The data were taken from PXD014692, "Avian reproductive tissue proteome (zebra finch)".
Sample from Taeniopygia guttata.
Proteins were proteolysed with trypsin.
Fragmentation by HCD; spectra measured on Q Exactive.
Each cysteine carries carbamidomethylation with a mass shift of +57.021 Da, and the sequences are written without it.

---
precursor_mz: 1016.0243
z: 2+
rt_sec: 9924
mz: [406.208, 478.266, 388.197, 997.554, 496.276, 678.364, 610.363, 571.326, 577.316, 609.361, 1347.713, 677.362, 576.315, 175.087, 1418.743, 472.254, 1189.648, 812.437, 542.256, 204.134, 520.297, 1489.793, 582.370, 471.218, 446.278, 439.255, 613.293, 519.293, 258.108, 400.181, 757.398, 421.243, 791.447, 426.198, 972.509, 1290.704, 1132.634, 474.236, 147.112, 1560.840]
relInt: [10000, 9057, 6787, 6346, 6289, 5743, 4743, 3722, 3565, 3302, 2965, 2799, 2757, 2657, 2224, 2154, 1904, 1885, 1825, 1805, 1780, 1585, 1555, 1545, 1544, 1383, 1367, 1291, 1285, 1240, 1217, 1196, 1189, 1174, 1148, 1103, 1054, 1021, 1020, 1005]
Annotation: 147.112 (y_1), 258.108 (b_3), 400.181 (b_5), 471.218 (b_6), 542.256 (b_7), 613.293 (b_8), 1132.634 (y_10), 1189.648 (y_11), 1290.704 (y_12), 1347.713 (y_13), 1418.743 (y_14), 1489.793 (y_15), 1560.840 (y_16)
Best match: GEAAAAAAAGTGPVFTLEEVAK
How sure: highly likely
Modified residues: none
Elemental formula: C89H143N23O31
Monoisotopic mass: 2030.0320 Da
Precursor error: +1.0 ppm
Protein: Cytochrome b5 type B (LOC100219971, A0A674GLL8)